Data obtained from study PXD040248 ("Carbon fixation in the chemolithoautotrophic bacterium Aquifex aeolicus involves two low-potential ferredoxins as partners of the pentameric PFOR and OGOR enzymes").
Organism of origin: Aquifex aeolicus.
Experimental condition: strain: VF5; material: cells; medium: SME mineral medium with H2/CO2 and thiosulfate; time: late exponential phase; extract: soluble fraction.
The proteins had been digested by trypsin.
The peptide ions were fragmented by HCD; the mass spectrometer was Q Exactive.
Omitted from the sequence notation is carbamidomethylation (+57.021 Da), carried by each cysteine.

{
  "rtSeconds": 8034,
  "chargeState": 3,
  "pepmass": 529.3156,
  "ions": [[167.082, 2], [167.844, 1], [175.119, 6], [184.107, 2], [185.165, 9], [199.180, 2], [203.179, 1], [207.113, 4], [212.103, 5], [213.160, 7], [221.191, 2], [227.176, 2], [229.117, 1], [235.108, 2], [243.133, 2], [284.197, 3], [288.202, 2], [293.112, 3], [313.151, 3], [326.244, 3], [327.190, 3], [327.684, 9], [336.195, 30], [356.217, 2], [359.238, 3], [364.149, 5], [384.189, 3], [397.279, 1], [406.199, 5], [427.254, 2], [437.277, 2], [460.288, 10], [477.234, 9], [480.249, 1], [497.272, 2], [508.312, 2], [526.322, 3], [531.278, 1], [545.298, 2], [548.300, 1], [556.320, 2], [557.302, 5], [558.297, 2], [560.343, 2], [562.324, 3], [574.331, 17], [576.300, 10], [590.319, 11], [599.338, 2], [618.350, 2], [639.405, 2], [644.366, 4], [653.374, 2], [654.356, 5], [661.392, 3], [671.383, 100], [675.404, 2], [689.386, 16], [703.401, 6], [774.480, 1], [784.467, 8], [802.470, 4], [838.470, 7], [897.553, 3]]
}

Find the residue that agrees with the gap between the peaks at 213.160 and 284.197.
Between the peaks lies a gap of 71.037, matching alanine (A), for which the residue mass is 71.037.

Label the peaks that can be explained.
[(671.383, "y6"), (336.195, "y6++"), (574.331, "y5"), (689.386, "b6"), (576.300, "b5"), (460.288, "y4"), (477.234, "LAYE internal"), (327.684, "y6-NH3++"), (185.165, "a2"), (784.467, "y7"), (213.160, "b2"), (175.119, "y1"), (364.149, "AYE internal"), (654.356, "y6-NH3"), (406.199, "YEL internal"), (557.302, "y5-NH3"), (212.103, "PN internal"), (207.113, "AY-CO internal"), (802.470, "b7"), (661.392, "a6"), (327.190, "y6-H2O++"), (284.197, "b3"), (293.112, "YE internal"), (897.553, "y8"), (384.189, "PNTA internal"), (313.151, "PNT internal"), (359.238, "y3"), (653.374, "y6-H2O"), (235.108, "AY internal"), (288.202, "y2"), (556.320, "y5-H2O"), (227.176, "LL internal"), (356.217, "ELL internal"), (243.133, "EL internal"), (184.107, "PN-CO internal"), (497.272, "PNTAI internal"), (199.180, "LL-CO internal"), (558.297, "b5-H2O"), (774.480, "a7")]

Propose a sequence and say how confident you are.
VLAYELLIPNTAIR, probability 99%

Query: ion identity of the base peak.
That's y6 at m/z 671.383, in other words the last 6 residues (PNTAIR), charge 1+.